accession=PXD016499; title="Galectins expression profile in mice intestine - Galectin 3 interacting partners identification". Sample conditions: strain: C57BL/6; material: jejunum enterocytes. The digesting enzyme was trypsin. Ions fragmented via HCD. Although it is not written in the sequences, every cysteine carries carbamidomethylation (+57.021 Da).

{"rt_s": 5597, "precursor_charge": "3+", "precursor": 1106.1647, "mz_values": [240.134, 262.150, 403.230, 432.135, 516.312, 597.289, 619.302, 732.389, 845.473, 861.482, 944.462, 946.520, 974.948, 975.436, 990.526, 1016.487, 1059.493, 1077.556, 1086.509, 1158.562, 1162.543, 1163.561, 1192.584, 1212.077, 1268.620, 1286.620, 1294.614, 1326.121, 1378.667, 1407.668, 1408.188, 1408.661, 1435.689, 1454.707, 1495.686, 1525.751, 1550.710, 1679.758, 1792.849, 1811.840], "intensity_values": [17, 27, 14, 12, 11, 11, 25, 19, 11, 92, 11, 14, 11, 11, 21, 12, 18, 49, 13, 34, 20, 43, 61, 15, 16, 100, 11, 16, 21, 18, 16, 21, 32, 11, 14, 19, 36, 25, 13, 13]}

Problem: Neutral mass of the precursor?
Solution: Neutral mass = 3 × (m/z − 1.00728) = 3315.472 Da.

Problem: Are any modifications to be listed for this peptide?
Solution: No, nothing to report.

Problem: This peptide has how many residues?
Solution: It has 29 residues.

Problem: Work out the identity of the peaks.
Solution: 1163.561 [y10]; 262.150 [y2]; 1679.758 [y15-H2O]; 619.302 [y5]; 1408.661 [y12]; 1162.543 [y20^2]; 732.389 [y6]; 1407.668 [y24^2]; 1268.620 [y22^2]; 1326.121 [y23^2]; 1212.077 [y21^2]; 1495.686 [y13]; 946.520 [y8]; 1811.840 [y16]; 432.135 [b4]; 1294.614 [y11]; 845.473 [y7]; 974.948 [y17^2]

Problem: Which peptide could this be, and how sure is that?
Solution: NSDDAYDLVFDLHNTTSNMGCTLILEDSR
ID confidence: very high
Probable second peptide in the scan: TVCIYGHLDVQPAALEDGWDSEPFTLVER, 3+, precursor 1106.53. Ions: 403.230 [y3]; 516.312 [y4]; 861.482 [y7]; 944.462 [b8]; 990.526 [y8]; 1059.493 [b9]; 1077.556 [y9]; 1158.562 [b10]; 1192.584 [y10]; 1286.620 [b11]; 1378.667 [y11]; 1435.689 [y12]; 1454.707 [b13]; 1525.751 [b14]; 1550.710 [y13]; 1792.849 [y15]